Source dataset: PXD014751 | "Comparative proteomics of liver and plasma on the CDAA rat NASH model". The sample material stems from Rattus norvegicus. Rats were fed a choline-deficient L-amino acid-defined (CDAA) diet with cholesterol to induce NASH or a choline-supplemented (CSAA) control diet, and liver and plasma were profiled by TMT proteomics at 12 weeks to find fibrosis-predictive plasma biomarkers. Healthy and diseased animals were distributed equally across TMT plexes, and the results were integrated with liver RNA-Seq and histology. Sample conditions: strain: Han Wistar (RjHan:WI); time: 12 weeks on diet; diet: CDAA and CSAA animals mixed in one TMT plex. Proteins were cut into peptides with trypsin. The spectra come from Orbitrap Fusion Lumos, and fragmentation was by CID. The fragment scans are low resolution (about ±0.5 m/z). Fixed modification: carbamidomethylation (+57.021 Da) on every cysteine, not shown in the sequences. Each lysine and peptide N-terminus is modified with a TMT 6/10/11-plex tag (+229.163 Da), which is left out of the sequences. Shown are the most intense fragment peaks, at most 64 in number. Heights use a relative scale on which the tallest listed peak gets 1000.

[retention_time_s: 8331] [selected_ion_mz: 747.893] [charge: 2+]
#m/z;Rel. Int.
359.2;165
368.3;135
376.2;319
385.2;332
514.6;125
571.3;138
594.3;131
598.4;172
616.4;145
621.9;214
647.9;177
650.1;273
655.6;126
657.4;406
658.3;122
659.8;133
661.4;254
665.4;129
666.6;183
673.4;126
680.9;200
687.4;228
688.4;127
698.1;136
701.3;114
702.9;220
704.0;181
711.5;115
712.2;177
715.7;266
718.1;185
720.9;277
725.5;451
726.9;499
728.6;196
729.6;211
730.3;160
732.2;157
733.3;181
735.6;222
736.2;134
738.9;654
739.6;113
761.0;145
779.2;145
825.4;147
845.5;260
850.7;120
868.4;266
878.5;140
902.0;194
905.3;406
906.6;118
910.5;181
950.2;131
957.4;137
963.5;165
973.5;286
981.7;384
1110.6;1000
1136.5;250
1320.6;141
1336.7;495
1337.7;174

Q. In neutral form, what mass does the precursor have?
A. The m/z less the proton mass (1.00728), all multiplied by 2, is 1493.771 Da.

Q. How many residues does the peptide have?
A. A total of 10 residues.

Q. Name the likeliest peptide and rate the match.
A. EYQMSLEPIR (0.99)

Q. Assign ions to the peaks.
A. 1110.6 b7 | 738.9 precursor-H2O^2 | 385.2 y3 | 973.5 y8 | 868.4 b5 | 845.5 y7 | 1136.5 y9 | 963.5 b6-H2O | 359.2 b1 | 1320.6 b9 | 368.3 y3-NH3

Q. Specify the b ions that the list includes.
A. b1, b5, b7 and b9.

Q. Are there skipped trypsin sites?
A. Missed cleavages: none.